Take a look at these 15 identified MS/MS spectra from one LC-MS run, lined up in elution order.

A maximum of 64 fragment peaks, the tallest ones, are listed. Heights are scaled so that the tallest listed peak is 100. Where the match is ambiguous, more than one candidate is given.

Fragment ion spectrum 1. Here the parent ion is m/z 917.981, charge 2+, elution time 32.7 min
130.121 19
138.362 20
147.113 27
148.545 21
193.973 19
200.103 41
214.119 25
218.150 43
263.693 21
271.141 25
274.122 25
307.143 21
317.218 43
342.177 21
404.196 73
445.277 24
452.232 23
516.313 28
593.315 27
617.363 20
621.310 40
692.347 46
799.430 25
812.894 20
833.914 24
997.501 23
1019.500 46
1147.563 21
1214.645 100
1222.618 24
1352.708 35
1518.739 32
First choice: AAAQAAHAQAQQATAQVAK [high, 99%]
Fragment assignments:
y1: 147.113
y2: 218.150
y3: 317.218
y4: 445.277
y5: 516.313
y6: 617.363
y12: 1214.645
b3: 214.119
b4: 342.177
b7: 621.310
b8: 692.347
b11: 1019.500
b12: 1147.563
b16: 1518.739
y8-NH3: 799.430
a7: 593.315
int. AQ: 200.103
int. AAQ: 271.141

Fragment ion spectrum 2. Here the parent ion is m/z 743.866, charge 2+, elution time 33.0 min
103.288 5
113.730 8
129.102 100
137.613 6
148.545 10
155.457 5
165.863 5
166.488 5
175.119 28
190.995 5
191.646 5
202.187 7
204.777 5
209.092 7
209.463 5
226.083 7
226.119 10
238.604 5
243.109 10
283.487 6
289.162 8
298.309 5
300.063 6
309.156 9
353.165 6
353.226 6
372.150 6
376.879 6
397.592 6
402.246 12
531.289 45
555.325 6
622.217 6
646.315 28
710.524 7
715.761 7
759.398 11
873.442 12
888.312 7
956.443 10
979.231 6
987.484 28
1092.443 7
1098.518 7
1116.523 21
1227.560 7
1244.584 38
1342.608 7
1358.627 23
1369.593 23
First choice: KNQENNLDEINR [high, 99%]
Fragment assignments:
y1: 175.119
y2: 289.162
y3: 402.246
y4: 531.289
y5: 646.315
y6: 759.398
y7: 873.442
y8: 987.484
y9: 1116.523
y10: 1244.584
y11: 1358.627
b8: 956.443
y9-H2O: 1098.518
y10-NH3: 1227.560
b2-NH3: 226.119
int. NQ: 243.109
int. NQE: 372.150

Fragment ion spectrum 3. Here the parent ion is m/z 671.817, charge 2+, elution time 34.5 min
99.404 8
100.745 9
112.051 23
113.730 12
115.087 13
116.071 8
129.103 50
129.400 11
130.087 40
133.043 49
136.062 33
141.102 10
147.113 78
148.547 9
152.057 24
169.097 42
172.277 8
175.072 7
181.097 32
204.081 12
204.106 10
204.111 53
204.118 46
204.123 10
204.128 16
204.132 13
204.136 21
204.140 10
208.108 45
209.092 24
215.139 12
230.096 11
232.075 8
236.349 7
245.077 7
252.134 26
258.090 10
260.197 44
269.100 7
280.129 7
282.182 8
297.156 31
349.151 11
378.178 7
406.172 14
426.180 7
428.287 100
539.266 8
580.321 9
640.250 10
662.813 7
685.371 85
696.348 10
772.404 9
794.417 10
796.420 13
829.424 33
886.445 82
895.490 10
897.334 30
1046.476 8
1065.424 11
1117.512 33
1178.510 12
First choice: QPAC(cam)GGSPC(cam)PALK [high, 99%]
Fragment assignments:
y1: 147.113
y2: 260.197
y4: 428.287
y6: 685.371
y7: 772.404
y8: 829.424
y9: 886.445
y10: 1046.476
y11: 1117.512
b3: 297.156
y1-H2O: 129.103
y1-NH3: 130.087
b2-H2O: 208.108
b2-NH3: 209.092
b3-NH3: 280.129
b7-H2O: 640.250
b9-H2O: 897.334
b11-H2O: 1065.424
b12-H2O: 1178.510
parent-H2O(2+): 662.813
int. PA-CO: 141.102
int. PA: 169.097
int. AC(cam)-CO: 204.081
int. PC(cam)-CO: 230.096
int. AC(cam): 232.075
int. PC(cam): 258.090
int. PAL: 282.182
int. PC(cam)PA: 426.180
int. PC(cam)PAL: 539.266
imm(C(cam)): 133.043

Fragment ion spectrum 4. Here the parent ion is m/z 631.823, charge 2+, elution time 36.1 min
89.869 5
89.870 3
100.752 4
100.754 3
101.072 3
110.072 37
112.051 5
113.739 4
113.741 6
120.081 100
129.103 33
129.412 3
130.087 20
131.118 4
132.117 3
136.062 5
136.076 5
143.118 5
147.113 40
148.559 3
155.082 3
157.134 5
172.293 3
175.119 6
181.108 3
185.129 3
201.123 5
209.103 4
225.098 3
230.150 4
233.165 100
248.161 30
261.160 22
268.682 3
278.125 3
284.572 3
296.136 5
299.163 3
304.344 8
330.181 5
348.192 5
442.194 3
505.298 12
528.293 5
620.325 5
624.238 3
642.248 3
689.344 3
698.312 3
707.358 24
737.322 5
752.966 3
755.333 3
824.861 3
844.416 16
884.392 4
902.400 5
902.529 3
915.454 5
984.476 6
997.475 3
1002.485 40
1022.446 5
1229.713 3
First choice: FISAHSDGSLTK [high, 99%]
Fragment assignments:
y1: 147.113
y2: 248.161
y5: 505.298
y6: 620.325
y7: 707.358
y8: 844.416
y9: 915.454
y10: 1002.485
b2: 261.160
b3: 348.192
b9: 902.400
y1-H2O: 129.103
y1-NH3: 130.087
y2-H2O: 230.150
y7-H2O: 689.344
y10-H2O: 984.476
b3-H2O: 330.181
b9-H2O: 884.392
b10-H2O: 997.475
a2: 233.165
int. AH-CO: 181.108
int. IS: 201.123
int. AH: 209.103
int. HS: 225.098
int. SAH-H2O: 278.125
int. SAH: 296.136
imm(H): 110.072
imm(F): 120.081

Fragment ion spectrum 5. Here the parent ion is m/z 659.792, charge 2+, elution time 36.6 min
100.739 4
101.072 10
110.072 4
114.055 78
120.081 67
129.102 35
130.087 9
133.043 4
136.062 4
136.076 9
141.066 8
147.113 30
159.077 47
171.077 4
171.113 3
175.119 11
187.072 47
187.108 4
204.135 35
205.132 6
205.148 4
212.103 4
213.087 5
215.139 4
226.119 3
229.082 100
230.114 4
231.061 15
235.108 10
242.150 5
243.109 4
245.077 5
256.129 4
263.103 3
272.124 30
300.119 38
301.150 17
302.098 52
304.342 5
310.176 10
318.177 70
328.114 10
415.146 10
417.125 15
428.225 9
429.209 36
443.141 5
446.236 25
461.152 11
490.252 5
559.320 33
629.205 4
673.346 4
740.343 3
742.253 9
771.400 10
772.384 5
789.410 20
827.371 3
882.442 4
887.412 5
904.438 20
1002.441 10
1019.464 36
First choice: (ac)-ADADDETLQNGK [high, 99%]
Fragment assignments:
y1: 147.113
y2: 204.135
y3: 318.177
y4: 446.236
y5: 559.320
y7: 789.410
y8: 904.438
y9: 1019.464
b1: 114.055
b2: 229.082
b3: 300.119
b4: 415.146
y1-H2O: 129.102
y1-NH3: 130.087
y2-NH3: 187.108
y3-NH3: 301.150
y4-H2O: 428.225
y4-NH3: 429.209
y7-H2O: 771.400
y7-NH3: 772.384
y8-NH3: 887.412
y9-NH3: 1002.441
b7-H2O: 742.253
a3: 272.124
int. DA-CO: 159.077
int. DA: 187.072
int. TL: 215.139
int. DD: 231.061
int. LQ: 242.150
int. QN: 243.109
int. DE: 245.077
int. DAD: 302.098
int. DADD: 417.125
int. DDET: 461.152
imm(Q): 101.072

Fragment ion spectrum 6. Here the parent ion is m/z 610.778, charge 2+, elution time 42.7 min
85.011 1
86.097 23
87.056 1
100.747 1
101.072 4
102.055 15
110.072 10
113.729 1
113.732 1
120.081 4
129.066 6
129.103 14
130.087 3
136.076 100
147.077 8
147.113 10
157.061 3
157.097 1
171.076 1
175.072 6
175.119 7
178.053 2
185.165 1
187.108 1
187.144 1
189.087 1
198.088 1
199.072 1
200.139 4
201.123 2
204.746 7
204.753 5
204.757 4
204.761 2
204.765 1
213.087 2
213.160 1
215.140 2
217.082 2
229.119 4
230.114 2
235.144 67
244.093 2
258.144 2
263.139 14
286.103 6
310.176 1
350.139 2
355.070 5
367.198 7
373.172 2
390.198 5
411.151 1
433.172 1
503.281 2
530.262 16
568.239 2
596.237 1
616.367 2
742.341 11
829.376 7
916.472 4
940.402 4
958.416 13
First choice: YVESPDYGYK [high, 99%]
Fragment assignments:
y1: 147.113
y2: 310.176
y3: 367.198
y4: 530.262
y6: 742.341
y7: 829.376
y8: 958.416
b2: 263.139
y1-H2O: 129.103
y1-NH3: 130.087
y8-H2O: 940.402
a2: 235.144
int. ES-CO: 189.087
int. ES-H2O: 199.072
int. VE-CO: 201.123
int. PD: 213.087
int. ES: 217.082
int. VE: 229.119
int. PDYG: 433.172
int. PDYGY: 596.237
imm(E): 102.055
imm(Y): 136.076

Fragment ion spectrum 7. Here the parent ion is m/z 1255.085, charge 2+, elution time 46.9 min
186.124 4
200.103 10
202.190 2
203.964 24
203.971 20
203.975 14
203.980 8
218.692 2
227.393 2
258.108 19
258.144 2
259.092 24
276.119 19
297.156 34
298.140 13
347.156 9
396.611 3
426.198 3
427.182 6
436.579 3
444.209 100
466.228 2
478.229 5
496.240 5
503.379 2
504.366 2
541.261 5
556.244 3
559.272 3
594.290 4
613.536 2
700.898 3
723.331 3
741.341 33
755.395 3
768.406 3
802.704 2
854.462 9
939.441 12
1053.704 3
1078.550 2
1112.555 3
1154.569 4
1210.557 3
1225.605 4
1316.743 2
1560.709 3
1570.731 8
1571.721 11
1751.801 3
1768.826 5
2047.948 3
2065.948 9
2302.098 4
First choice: KEAETPVVNGEASEEPTPAEPAQE [fairly high, 90%]
Fragment assignments:
y2: 276.119
y3: 347.156
y4: 444.209
y7: 741.341
y9: 939.441
b2: 258.144
b5: 559.272
b7: 755.395
b8: 854.462
b11: 1154.569
b12: 1225.605
b15: 1570.731
b17: 1768.826
b20: 2065.948
y2-H2O: 258.108
y2-NH3: 259.092
y4-H2O: 426.198
y4-NH3: 427.182
y7-H2O: 723.331
b5-H2O: 541.261
b17-NH3: 1751.801
b20-H2O: 2047.948
int. AQ: 200.103
int. PAQ: 297.156
int. PAE: 298.140
int. PAEPA: 466.228
int. PTPAE: 496.240
int. PAEPAQ: 594.290
b15 isotope: 1571.721

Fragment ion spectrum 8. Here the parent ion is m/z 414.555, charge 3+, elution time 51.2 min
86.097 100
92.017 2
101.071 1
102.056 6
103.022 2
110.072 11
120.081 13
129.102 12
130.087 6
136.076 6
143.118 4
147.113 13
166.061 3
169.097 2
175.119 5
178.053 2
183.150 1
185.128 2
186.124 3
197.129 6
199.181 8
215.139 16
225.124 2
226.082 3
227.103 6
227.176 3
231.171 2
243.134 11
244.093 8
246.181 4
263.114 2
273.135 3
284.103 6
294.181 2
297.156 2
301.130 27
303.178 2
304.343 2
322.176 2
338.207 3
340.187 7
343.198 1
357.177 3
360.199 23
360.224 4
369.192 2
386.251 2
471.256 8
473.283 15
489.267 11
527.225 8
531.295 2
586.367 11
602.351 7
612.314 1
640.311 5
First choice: YHPELLENVK [high, 99%]
Fragment assignments:
y1: 147.113
y2: 246.181
y3: 360.224
y4: 489.267
y5: 602.351
y9(3+): 360.199
b2: 301.130
b4: 527.225
b5: 640.311
y1-H2O: 129.102
y1-NH3: 130.087
y3-NH3: 343.198
y4-H2O: 471.256
a2: 273.135
a5: 612.314
int. LL-CO: 199.181
int. EL-CO: 215.139
int. EL-H2O: 225.124
int. EN-H2O: 226.082
int. PE: 227.103
int. LL: 227.176
int. EL: 243.134
int. EN: 244.093
int. PEL-H2O: 322.176
int. PEL: 340.187
int. LEN: 357.177
imm(L/I): 86.097
imm(E): 102.056
imm(H): 110.072
imm(Y): 136.076

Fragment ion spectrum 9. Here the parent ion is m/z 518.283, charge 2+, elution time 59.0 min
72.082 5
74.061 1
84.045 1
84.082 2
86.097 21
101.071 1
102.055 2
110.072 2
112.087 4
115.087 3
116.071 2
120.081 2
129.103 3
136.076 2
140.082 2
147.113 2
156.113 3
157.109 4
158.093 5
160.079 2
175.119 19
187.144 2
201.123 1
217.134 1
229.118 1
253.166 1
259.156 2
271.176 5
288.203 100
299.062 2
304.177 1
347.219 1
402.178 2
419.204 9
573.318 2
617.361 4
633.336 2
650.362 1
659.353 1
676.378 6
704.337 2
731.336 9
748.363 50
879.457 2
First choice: RFDLTDIR [high, 99%]
Fragment assignments:
y1: 175.119
y2: 288.203
y5: 617.361
y7: 879.457
b2: 304.177
b3: 419.204
b5: 633.336
b6: 748.363
y1-H2O: 157.109
y1-NH3: 158.093
y2-NH3: 271.176
b3-NH3: 402.178
b6-NH3: 731.336
int. DL-CO: 201.123
int. DL: 229.118
imm(T): 74.061
imm(L/I): 86.097
imm(R-NH3): 112.087
imm(F): 120.081

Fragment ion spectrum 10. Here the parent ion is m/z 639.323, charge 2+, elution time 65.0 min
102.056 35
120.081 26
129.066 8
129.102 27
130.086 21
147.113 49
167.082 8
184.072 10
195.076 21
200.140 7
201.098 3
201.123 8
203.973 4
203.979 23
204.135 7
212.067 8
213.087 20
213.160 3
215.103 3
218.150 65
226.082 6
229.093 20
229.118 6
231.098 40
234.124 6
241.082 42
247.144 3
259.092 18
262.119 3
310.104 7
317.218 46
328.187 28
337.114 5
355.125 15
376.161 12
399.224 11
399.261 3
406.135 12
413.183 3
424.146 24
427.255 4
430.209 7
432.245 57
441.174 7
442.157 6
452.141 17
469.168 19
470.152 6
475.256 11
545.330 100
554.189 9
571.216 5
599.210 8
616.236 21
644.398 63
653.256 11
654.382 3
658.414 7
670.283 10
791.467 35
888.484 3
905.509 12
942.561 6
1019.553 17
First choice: EENNFVLDVAK [high, 99%]
Fragment assignments:
y1: 147.113
y2: 218.150
y3: 317.218
y4: 432.245
y5: 545.330
y6: 644.398
y7: 791.467
y8: 905.509
y9: 1019.553
b2: 259.092
y1-H2O: 129.102
y1-NH3: 130.086
y2-H2O: 200.140
y2-NH3: 201.123
y8-NH3: 888.484
b2-H2O: 241.082
b3-H2O: 355.125
b4-H2O: 469.168
b4-NH3: 470.152
b5-H2O: 616.236
a1: 102.056
a2: 231.098
int. NN-CO: 201.098
int. VL: 213.160
int. DV: 215.103
int. NN: 229.093
int. LD: 229.118
int. NF-CO: 234.124
int. FV: 247.144
int. NF: 262.119
int. VLD: 328.187
int. NNF: 376.161
int. LDVA: 399.224
int. VLDV: 427.255
int. FVLD: 475.256
imm(F): 120.081

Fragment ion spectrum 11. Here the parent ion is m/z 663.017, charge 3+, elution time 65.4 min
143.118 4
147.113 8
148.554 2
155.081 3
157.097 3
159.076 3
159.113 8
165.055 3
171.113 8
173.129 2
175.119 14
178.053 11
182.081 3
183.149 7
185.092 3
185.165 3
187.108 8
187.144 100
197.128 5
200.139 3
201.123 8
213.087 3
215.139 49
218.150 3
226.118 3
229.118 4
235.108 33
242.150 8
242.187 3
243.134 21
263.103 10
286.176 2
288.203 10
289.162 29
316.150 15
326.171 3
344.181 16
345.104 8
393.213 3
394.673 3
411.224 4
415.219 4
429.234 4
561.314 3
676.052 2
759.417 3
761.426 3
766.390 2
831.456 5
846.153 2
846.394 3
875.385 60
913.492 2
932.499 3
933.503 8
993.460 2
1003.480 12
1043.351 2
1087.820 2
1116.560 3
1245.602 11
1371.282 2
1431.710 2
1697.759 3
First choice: TLELVSVEIKPSSEADNR [high, 99%]
Fragment assignments:
y1: 175.119
y2: 289.162
y8: 875.385
y9: 1003.480
y10: 1116.560
y11: 1245.602
y13: 1431.710
b2: 215.139
b3: 344.181
b2-H2O: 197.128
b3-H2O: 326.171
a2: 187.144
int. PS-CO: 157.097
int. VS-CO: 159.113
int. PS: 185.092
int. VS: 187.108
int. VE-CO: 201.123
int. VE: 229.118
int. IK: 242.187
int. LE: 243.134
int. VSV: 286.176
int. SVE: 316.150
int. VSVE: 415.219
int. ELVS: 429.234

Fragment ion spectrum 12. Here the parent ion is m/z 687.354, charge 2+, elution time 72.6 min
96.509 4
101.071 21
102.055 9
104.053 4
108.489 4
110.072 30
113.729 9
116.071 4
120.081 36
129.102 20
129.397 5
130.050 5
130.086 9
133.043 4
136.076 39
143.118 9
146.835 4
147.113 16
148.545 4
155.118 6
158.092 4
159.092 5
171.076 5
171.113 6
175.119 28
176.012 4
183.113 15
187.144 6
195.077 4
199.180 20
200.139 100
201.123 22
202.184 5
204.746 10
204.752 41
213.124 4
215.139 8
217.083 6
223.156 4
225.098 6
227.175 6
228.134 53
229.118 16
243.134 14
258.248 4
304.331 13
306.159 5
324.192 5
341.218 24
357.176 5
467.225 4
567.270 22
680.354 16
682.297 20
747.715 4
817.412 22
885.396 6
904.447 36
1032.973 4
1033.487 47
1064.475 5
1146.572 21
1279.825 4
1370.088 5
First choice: NLLESHIFNMR [high, 99%]
Fragment assignments:
y1: 175.119
y2: 306.159
y4: 567.270
y5: 680.354
y6: 817.412
y7: 904.447
y8: 1033.487
y9: 1146.572
b2: 228.134
b3: 341.218
y1-NH3: 158.092
b3-NH3: 324.192
a2: 200.139
int. LL-CO: 199.180
int. LE-CO: 215.139
int. ES: 217.083
int. SH: 225.098
int. LL: 227.175
int. LE: 243.134
int. LESH: 467.225
imm(E): 102.055
imm(M): 104.053
imm(H): 110.072
imm(F): 120.081

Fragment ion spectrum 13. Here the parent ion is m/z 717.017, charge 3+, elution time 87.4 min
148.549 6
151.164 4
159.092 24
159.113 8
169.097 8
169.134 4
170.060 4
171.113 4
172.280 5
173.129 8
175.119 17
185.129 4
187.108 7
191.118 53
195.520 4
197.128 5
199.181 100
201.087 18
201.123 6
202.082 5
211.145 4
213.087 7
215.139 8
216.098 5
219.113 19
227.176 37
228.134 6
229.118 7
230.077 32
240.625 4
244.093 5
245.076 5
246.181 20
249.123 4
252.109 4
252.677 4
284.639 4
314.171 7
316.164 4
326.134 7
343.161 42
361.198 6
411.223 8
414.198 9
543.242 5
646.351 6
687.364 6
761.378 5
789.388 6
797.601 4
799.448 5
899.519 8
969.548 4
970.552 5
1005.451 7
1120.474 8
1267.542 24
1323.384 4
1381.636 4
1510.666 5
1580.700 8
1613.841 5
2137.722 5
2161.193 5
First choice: ILNDLAEIFDEDDRDEVK [fairly high, 90%]
Fragment assignments:
y2: 246.181
y5: 646.351
y6: 761.378
y8: 1005.451
y9: 1120.474
y10: 1267.542
y13: 1580.700
b2: 227.176
a2: 199.181
int. LAE: 314.171
int. LND: 343.161
int. NDLA: 414.198

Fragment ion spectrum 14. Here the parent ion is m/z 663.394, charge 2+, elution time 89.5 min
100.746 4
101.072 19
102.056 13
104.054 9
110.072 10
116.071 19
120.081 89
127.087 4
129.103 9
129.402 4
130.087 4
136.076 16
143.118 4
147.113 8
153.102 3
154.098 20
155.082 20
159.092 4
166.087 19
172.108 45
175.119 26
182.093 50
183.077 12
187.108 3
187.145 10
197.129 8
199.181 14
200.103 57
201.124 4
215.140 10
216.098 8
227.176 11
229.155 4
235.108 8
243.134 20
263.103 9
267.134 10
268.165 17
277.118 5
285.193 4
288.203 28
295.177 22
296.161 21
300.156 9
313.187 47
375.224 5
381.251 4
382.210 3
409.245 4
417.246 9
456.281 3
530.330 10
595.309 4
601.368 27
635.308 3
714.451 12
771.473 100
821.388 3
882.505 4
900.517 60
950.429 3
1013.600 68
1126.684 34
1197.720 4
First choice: QAILEGLAIELR [high, 99%]
Fragment assignments:
y1: 175.119
y2: 288.203
y3: 417.246
y4: 530.330
y5: 601.368
y6: 714.451
y7: 771.473
y8: 900.517
y9: 1013.600
y10: 1126.684
y11: 1197.720
b2: 200.103
b3: 313.187
y8-H2O: 882.505
b2-H2O: 182.093
b2-NH3: 183.077
b3-H2O: 295.177
b3-NH3: 296.161
b4-NH3: 409.245
b6-NH3: 595.309
a1: 101.072
a2: 172.108
a3: 285.193
int. IL-CO: 199.181
int. LE-CO: 215.140
int. IL: 227.176
int. LE: 243.134
int. LEG: 300.156
imm(E): 102.056

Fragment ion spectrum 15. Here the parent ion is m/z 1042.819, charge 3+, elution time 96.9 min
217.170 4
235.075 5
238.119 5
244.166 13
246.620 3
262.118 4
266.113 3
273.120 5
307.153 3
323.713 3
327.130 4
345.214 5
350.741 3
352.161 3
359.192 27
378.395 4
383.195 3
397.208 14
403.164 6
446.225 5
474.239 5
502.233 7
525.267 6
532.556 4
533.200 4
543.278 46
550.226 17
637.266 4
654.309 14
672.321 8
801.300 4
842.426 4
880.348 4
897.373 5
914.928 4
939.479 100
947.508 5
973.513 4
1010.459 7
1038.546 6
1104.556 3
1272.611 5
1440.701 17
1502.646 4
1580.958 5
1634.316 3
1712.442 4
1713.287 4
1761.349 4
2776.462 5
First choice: NASNYFAEIEQSAFNPASM(ox)VPGIEPSPDK [fairly high, 90%]
Fragment assignments:
y3: 359.192
y4: 446.225
y5: 543.278
y6: 672.321
y8: 842.426
y9: 939.479
y10: 1038.546
y12: 1272.611
y14: 1440.701
b3: 273.120
b5: 550.226
b8: 897.373
b9: 1010.459
y5-H2O: 525.267
y6-H2O: 654.309
b5-NH3: 533.200
b8-NH3: 880.348
int. SM(ox): 235.075
int. FN: 262.118
int. PGIE: 397.208
int. PASM(ox): 403.164
int. PASM(ox)V: 502.233

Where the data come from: Proteins were proteolysed with trypsin. Spectra were acquired on Q Exactive.